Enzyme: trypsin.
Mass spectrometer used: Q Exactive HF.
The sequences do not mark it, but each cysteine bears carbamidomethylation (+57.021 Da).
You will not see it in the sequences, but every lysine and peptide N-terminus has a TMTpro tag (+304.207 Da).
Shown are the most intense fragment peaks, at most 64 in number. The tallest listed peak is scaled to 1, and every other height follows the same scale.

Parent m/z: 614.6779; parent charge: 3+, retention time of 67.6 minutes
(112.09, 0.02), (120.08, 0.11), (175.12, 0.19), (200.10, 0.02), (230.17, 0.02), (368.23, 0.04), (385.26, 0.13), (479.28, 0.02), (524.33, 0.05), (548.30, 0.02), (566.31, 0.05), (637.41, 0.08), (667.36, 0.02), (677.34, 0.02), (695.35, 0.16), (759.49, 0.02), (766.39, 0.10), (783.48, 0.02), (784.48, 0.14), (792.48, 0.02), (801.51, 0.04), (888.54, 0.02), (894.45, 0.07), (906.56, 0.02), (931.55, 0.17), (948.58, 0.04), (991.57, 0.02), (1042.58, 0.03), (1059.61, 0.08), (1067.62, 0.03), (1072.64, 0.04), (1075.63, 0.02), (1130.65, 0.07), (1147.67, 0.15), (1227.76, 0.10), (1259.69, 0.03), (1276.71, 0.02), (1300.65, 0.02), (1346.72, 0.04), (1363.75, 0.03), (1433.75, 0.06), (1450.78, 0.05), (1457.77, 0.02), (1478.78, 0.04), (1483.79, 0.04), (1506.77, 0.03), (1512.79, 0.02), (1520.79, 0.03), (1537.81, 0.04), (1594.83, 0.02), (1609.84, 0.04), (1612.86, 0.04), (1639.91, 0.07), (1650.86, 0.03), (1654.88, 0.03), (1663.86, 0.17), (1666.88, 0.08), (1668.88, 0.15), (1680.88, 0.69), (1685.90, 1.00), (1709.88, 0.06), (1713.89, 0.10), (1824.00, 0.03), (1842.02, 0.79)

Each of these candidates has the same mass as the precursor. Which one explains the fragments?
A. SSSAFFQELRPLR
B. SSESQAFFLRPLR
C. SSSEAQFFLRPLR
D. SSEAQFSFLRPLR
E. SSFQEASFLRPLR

Best fit: C
Matched b and y ion counts: 9 for A, 11 for B, 14 for C, 8 for D and 8 for E.

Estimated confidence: 99%
Matched peaks:
mz,ion
112.09,imm(R-17)
120.08,imm(F)
175.12,y1
368.23,y3-17
385.26,y3
479.28,b2
524.33,y4-17
548.30,b3-18
566.31,b3
637.41,y5-17
667.36,a4
677.34,b4-18
695.35,b4
766.39,b5
784.48,y6-17
801.51,y6
894.45,b6
931.55,y7-17
948.58,y7
1059.61,y8-17
1130.65,y9-17
1147.67,y9
1259.69,y10-17
1276.71,y10
1346.72,y11-17
1363.75,y11
1433.75,y12-17
1450.78,y12
1457.77,b10
1537.81,b11-17
1842.02,precursor